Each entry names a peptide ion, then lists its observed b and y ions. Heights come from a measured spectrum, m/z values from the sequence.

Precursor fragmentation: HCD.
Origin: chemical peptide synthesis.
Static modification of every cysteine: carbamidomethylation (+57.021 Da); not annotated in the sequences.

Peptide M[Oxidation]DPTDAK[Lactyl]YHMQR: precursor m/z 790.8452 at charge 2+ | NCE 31
175.1190 29 y1
263.0696 33 b2
303.1775 11 y2
360.1224 6 b3
434.2180 11 y3
461.1701 3 b4
503.2504 1 y7^2
571.2769 32 y4
576.1970 15 b5
611.2877 8 y9^2
647.2341 5 b6
659.8141 100 y10^2
734.3403 41 y5
847.3502 7 b7
934.4564 14 y6
1005.4935 16 y7
1120.5204 17 y8
1221.5681 7 y9
1318.6208 29 y10
1433.6478 7 y11

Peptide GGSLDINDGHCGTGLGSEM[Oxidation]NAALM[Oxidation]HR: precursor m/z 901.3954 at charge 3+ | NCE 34
175.1190 100 y1
202.0822 69 b3
312.1779 33 y2
315.1663 41 b4
430.1932 76 b5
459.2133 48 y3
488.2286 22 y8^2
572.2973 79 y4
643.3344 92 y5
714.3716 39 y6
828.4145 60 y7
1248.5460 32 y11
1511.6543 31 b16

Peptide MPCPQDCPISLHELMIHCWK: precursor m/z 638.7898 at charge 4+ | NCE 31
147.1128 13 y1
229.1005 15 b2
315.6445 12 y4^2
333.1921 20 y2
372.1865 13 y5^2
389.1312 49 b3
437.7068 2 y6^2
485.2408 7 y11^3
486.1839 5 b4
493.2228 41 y3
555.2864 13 y13^3
558.7701 1 y8^2
608.6299 7 y14^3
614.2425 21 b5
627.2996 43 y9^2
683.8416 14 y10^2
689.6585 3 y16^3
722.0094 22 y17^3
727.3576 100 y11^2
729.2695 51 b6
743.3657 20 y5
775.3530 13 y18^3
783.3309 15 b13^2
783.8996 33 y12^2
832.4260 76 y13^2
839.8729 5 b14^2
874.4062 25 y6
889.3001 37 b7
905.3932 2 b15^2
912.4413 10 y14^2
961.9352 1 b16^2
969.9548 19 y15^2
987.4903 16 y7
1033.9841 2 y16^2
1082.5105 17 y17^2
1099.4369 3 b9
1116.5328 18 y8
1186.4690 1 b10
1253.5918 11 y9
1366.6759 1 y10
1453.7079 2 y11

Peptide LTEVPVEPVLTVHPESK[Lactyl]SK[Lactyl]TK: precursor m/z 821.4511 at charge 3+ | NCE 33
147.1128 30 y1
215.1390 30 b2
248.1605 8 y2
344.1816 46 b3
443.2500 14 b4
448.2766 8 y3
535.3086 8 y4
593.3091 8 y9^2
693.3672 8 y11^2
749.9092 14 y12^2
768.4138 7 b7
847.9698 86 y14^2
912.4911 27 y15^2
962.0253 8 y16^2
1010.5517 83 y17^2
1048.5521 100 y8
1060.0859 5 y18^2
1185.6110 48 y9
1284.6794 16 y10
1385.7271 22 y11
1498.8112 14 y12
1694.9324 22 y14

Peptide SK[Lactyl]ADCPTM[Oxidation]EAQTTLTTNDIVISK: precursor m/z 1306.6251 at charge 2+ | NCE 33
147.1128 26 y1
234.1448 69 y2
288.1554 100 b2
347.2289 59 y3
359.1925 53 b3
446.2973 57 y4
990.5466 43 y9

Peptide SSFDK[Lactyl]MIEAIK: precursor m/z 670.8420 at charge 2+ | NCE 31
147.1128 100 y1
175.0713 58 b2
260.1969 28 y2
322.1397 3 b3
331.2340 37 y3
352.7042 2 y6^2
437.1667 8 b4
452.7622 9 y7^2
460.2766 51 y4
510.2757 8 y8^2
541.2471 1 b9^2
573.3607 50 y5
583.8099 34 y9^2
627.3259 2 y10^2
637.2828 12 b5
704.4011 84 y6
768.3232 6 b6
881.4073 3 b7
904.5172 46 y7
1010.4500 3 b8
1019.5442 71 y8
1081.4871 2 b9
1166.6125 23 y9
1253.6447 2 y10

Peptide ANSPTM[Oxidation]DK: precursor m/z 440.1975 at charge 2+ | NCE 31
147.1128 27 y1
186.0873 100 b2
255.6151 5 y4^2
262.1397 26 y2
273.1194 18 b3
304.1414 14 y5^2
347.6574 12 y6^2
370.1721 8 b4
404.6789 30 y7^2
409.1751 13 y3
510.2228 23 y4
607.2756 97 y5
618.2552 17 b6
694.3076 67 y6
808.3505 28 y7

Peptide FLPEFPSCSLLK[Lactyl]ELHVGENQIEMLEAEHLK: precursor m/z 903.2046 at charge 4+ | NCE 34
147.1128 100 y1
260.1969 42 y2
261.1598 38 b2
299.1714 18 y5^2
397.2558 38 y3
420.2347 29 y7^2
597.3355 44 y5
626.3123 27 y16^3
726.3781 49 y6
970.5026 43 y8
1099.5452 52 y9
1256.1331 24 b21^2
1316.6862 23 y22^2

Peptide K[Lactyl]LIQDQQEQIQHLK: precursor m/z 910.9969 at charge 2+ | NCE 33
147.1128 30 y1
260.1969 16 y2
314.2074 100 b2
397.2558 37 y3
427.2915 60 b3
525.3143 28 y4
555.3501 5 b4
638.3984 12 y5
670.3770 6 b5
766.4570 9 y6
810.9388 7 y13^2
895.4996 12 y7
1023.5582 8 y8
1151.6167 10 y9
1266.6437 24 y10
1394.7023 9 y11
1507.7864 12 y12